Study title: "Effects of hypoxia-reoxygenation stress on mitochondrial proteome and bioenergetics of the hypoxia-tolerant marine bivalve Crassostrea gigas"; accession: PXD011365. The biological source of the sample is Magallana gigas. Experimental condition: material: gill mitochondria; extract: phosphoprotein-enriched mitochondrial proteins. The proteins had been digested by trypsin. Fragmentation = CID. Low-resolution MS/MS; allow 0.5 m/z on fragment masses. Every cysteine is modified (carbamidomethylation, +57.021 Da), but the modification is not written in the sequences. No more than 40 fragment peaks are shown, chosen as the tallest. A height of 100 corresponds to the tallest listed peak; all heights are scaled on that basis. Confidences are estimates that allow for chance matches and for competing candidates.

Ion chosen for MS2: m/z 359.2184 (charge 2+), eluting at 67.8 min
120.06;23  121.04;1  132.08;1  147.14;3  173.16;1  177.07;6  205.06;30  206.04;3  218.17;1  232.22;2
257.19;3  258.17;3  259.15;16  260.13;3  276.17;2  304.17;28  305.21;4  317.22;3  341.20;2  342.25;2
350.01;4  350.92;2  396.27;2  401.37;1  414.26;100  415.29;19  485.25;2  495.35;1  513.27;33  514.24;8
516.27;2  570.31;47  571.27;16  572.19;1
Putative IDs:
1. FGVPGLK | 99%
Modified residues: none | Calculated mass: 716.4221 Da | Mass error: +0.2 ppm | Matched intensity: 76% | Bond coverage: 6 of 6 | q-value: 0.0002 | Measured neutral mass: 716.422 Da | Order not shown by the fragments: none
Fragment matches: 414.26 = y4; 570.31 = y6; 513.27 = y5; 205.06 = b2; 304.17 = b3; 415.29 = y4 isotope; 514.24 = y5 isotope; 177.07 = a2; 257.19 = y5++; 260.13 = y2; 147.14 = y1; 317.22 = y3; 276.17 = a3